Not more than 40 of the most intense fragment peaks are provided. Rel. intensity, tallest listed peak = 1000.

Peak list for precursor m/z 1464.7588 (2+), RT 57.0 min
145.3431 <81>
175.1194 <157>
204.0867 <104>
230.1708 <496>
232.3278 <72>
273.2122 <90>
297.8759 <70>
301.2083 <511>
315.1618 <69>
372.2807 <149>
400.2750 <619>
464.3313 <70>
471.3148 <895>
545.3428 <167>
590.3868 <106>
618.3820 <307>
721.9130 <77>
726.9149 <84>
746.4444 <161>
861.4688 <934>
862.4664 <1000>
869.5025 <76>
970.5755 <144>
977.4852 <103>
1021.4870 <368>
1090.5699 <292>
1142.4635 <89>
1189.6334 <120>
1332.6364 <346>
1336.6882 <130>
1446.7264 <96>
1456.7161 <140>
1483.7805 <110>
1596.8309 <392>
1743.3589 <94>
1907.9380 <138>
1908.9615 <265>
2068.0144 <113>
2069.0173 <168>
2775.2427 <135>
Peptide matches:
1) [+229.1629]-AVAFQDC[+57.0215]PVDLFFVLDTSESVALR (prob. 0.99)
PTMs: a TMT 6/10/11-plex tag on the N-terminus and carbamidomethylation on C7
Formula: C130[13C]4H207N30[15N]O40S
Error: +3.0 ppm
Share of listed intensity explained: 77%
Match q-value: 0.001
Organism: Homo sapiens
Precursor neutral mass: 2927.503 Da
Residues whose order the peaks leave open: P8-D10, T17-E19, S20-L23
Annotation:
175.12 y1
230.17 tag ion
273.21 a1
301.21 b1
372.28 a2
400.28 b2
471.31 b3
545.34 y5
590.39 a4
618.38 b4
746.44 b5
861.47 b6
862.47 y8
977.49 y9
1021.49 b7
1090.57 y10
1189.63 y11
1332.64 b10
1336.69 y12
1483.78 y13
2068.01 y18
2069.02 y18 iso1

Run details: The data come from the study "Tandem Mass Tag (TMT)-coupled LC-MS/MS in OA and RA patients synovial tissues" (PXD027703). Material from Homo sapiens was analysed. Sample details: run type: fraction series; material: synovial tissue; mixed groups: rheumatoid arthritis pools and osteoarthritis pools; extract: high pH reversed-phase peptide fraction. Proteins were subjected to digestion with trypsin. MS instrument: Q Exactive | fragmentation: HCD.